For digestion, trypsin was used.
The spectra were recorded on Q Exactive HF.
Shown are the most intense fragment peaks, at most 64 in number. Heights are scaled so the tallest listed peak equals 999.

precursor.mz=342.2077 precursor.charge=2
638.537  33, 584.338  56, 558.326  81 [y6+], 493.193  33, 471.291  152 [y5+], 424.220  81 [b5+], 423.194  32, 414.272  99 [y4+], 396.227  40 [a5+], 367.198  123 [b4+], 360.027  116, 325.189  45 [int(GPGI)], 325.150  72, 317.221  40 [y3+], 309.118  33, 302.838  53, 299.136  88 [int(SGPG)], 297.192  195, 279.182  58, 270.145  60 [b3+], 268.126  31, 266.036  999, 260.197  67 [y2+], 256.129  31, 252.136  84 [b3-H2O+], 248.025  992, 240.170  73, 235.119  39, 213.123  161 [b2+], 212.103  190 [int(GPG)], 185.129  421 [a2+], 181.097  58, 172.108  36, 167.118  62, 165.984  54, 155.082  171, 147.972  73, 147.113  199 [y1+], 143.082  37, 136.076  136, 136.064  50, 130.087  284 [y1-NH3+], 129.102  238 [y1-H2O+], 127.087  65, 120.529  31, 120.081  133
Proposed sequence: [+26.0157]-VSGPGIK
Confidence in the match: fairly confident
Mods: an acetaldehyde adduct on the N-terminus; Monoisotopic mass: 682.4014 Da; Error: -0.8 ppm; Share of listed intensity explained: 40%; Bond coverage: 6 of 6; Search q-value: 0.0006; Species: Planoprotostelium fungivorum; Observed mass: 682.401 Da; Order not fixed by the main ion series: none